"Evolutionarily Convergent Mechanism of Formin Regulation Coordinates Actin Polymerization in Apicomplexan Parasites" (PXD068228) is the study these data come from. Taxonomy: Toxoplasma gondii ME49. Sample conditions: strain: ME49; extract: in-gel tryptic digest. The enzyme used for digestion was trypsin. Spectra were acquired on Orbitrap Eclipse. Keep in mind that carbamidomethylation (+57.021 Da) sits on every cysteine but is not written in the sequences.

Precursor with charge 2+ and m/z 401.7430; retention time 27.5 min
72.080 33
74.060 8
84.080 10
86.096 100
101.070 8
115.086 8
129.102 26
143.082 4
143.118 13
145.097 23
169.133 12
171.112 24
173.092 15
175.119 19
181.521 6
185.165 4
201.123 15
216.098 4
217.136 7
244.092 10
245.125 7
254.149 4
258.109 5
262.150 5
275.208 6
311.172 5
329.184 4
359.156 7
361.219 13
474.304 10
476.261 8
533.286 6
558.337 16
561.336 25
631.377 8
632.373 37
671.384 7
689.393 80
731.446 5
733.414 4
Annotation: 72.080 -> imm(V); 86.096 -> imm(L/I); 143.118 -> a2; 171.112 -> b2; 175.119 -> y1; 201.123 -> internal SL; 216.098 -> internal GAS; 245.125 -> y2-NH3; 262.150 -> y2; 311.172 -> b4-H2O; 329.184 -> b4; 361.219 -> y3; 474.304 -> y4; 561.336 -> y5; 632.373 -> y6; 671.384 -> y7-H2O; 689.393 -> y7
Shortlist:
1) LGASLVSR [near certain, 99%]
Modified residues: none; Chemical formula: C34H63N11O11; Precursor mass error: +0.7 ppm; Source protein: Uncharacterized protein (TGME49_258970, S8F418); Position in protein: 537-544; Observed mass: 801.471 Da; Residues whose order the peaks leave open: none